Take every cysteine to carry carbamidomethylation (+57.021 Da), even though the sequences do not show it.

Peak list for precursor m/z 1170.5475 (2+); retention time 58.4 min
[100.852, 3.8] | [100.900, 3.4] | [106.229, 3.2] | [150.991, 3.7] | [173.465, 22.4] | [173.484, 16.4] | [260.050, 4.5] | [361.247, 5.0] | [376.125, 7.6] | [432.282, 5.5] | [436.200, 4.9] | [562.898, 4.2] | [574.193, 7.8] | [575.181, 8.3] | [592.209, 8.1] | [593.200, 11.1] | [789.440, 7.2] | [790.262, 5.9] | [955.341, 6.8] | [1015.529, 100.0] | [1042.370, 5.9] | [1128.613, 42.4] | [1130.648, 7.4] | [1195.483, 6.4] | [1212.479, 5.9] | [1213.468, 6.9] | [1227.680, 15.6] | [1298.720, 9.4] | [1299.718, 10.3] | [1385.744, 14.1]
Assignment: TNCSETDFSAVLPEDLEATLK (99%)
Error: -1.5 ppm
Explained intensity: 73%
Backbone bonds with an ion: 10 of 20
From protein: Nucleolar protein 58 (nop58, B6JWG8)
Protein positions: 215-235
Species: Schizosaccharomyces japonicus
Order not shown by the fragments: T1-C3, S4-E5, T6-F8, P13-E14, D15-E17, T19-K21
Explained peaks:
| m/z | ion |
|---|---|
| 361.247 | y3 |
| 432.282 | y4 |
| 789.440 | y7 |
| 1015.529 | y9 |
| 1128.613 | y10 |
| 1227.680 | y11 |
| 1298.720 | y12 |
| 1385.744 | y13 |
| 376.125 | b3 |
| 592.209 | b5 |
| 955.341 | b8 |
| 1042.370 | b9 |
| 1212.479 | b11 |
| 574.193 | b5-H2O |
| 575.181 | b5-NH3 |
| 790.262 | b7-H2O |
| 1299.718 | y12 M+1 |

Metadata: Sample from Schizosaccharomyces japonicus. Sample conditions: material: vegetative cells; genotype: Pab2-TurboID fusion; treatment: bait: Pab2-TurboID proximity labeling; extract: streptavidin enrichment of biotinylated proteins. The enzyme used for digestion was trypsin. Instrument: Orbitrap Fusion, HCD.